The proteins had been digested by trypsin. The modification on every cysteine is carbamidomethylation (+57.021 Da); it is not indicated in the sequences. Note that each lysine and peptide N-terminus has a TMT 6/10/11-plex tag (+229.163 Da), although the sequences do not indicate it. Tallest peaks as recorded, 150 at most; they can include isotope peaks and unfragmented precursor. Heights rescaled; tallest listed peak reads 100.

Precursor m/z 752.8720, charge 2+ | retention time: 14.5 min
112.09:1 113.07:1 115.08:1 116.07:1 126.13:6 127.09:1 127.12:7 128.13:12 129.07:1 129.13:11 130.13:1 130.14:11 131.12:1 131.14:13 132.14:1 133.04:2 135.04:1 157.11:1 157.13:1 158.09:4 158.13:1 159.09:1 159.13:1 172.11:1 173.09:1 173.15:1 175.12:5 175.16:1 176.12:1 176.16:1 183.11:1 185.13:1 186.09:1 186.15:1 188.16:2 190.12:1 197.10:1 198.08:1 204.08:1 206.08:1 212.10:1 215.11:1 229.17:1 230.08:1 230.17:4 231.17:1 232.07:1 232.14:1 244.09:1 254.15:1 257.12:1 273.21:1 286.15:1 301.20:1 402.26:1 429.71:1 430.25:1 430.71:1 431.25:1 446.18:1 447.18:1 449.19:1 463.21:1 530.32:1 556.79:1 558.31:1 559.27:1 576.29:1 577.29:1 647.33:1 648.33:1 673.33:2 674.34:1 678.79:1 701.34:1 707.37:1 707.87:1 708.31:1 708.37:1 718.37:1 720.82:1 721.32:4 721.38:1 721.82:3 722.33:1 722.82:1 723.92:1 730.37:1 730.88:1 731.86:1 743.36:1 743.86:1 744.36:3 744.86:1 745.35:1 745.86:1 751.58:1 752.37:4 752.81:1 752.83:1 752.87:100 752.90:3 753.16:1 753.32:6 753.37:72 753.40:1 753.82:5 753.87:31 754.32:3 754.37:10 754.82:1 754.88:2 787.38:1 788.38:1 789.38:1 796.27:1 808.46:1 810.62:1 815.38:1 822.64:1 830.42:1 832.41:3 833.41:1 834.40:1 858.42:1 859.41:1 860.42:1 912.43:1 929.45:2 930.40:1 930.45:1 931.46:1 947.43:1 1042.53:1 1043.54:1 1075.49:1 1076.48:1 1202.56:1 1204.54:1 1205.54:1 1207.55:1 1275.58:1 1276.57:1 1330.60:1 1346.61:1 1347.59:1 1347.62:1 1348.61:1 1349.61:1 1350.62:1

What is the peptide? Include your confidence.
- AEQDNAALCAGR	0.99

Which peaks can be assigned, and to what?
y1 175.12; y2 232.14; y4 463.21; y5 576.29; y6 647.33; y7 718.37; y8 832.41; y9 947.43; y10 1075.49; y11 1204.54; b1 301.20; b2 430.25; b3 558.31; b4 673.33; b5 787.38; b6 858.42; b7 929.45; b8 1042.53; b9 1202.56; y1-H2O 157.11; y1-NH3 158.09; y2-NH3 215.11; y3-NH3 286.15; y4-NH3 446.18; y5-NH3 559.27; y7-NH3 701.34; y8-NH3 815.38; y9-NH3 930.40; b7-NH3 912.43; a1 273.21; a2 402.26; a3 530.32; a6 830.42; parent-H2O^2+ 743.86; parent-NH3^2+ 744.36; parent^2+ 752.87; internal AG 129.07; internal NA 186.09; internal CA-CO 204.08; internal DN 230.08; internal CA 232.07; internal QD 244.09; internal NAA 257.12; imm. R-NH3 112.09; imm. C(cam) 133.04; whole tag 230.17; reporter ion 126.13; reporter ion 127.12; reporter ion 128.13; reporter ion 129.13; reporter ion 130.13; reporter ion 130.14; reporter ion 131.14; reporter ion isotope 132.14; y1 isotope 176.12; whole tag isotope 231.17; b2 isotope 431.25; y4-NH3 isotope 447.18; y5 isotope 577.29; y6 isotope 648.33; b4 isotope 674.34; parent-NH3^2+ isotope 744.86; b5 isotope 788.38; y8 isotope 833.41; b6 isotope 859.41; b6 2nd isotope 860.42; b7 isotope 930.45; b7 2nd isotope 931.46; b8 isotope 1043.54; y11 isotope 1205.54

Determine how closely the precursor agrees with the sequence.
The calculated m/z comes out at 752.8724, for an error of -0.6 ppm.

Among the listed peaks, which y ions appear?
y1, y2, y4, y5, y6, y7, y8, y9, y10 and y11.

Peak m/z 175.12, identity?
That's y1 at m/z 175.12, in other words the last residue (R), charge 1+.